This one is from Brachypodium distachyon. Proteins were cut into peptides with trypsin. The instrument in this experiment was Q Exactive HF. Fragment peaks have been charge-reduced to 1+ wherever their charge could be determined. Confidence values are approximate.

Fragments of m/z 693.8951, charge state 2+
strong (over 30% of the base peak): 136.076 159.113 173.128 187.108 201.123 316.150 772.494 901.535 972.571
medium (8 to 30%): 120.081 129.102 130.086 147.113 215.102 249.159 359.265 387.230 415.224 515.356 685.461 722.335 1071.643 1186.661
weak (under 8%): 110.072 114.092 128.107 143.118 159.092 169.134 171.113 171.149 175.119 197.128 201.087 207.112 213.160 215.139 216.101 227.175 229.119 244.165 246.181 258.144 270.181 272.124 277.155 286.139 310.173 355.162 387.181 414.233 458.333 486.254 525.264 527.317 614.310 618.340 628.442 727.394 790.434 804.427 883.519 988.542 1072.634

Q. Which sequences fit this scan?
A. SLDVAESGLGVLVK, 0.99

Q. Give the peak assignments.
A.
* 129.102 = y1-H2O
* 130.086 = y1-NH3
* 143.118 = int. VA-CO
* 147.113 = y1
* 171.113 = int. VA
* 173.128 = a2
* 187.108 = int. DV-CO
* 201.087 = int. AE
* 201.123 = b2
* 213.160 = int. VL
* 215.102 = int. DV
* 229.119 = int. LD
* 246.181 = y2
* 258.144 = int. SGL
* 270.181 = int. LGV
* 286.139 = int. DVA
* 316.150 = b3
* 359.265 = y3
* 458.333 = y4
* 486.254 = b5
* 515.356 = y5
* 527.317 = y11-H2O++
* 628.442 = y6
* 685.461 = y7
* 772.494 = y8
* 883.519 = y9-H2O
* 901.535 = y9
* 972.571 = y10
* 1071.643 = y11
* 1186.661 = y12

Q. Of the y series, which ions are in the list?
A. y1, y2, y3, y4, y5, y6, y7, y8, y9, y10, y11 and y12.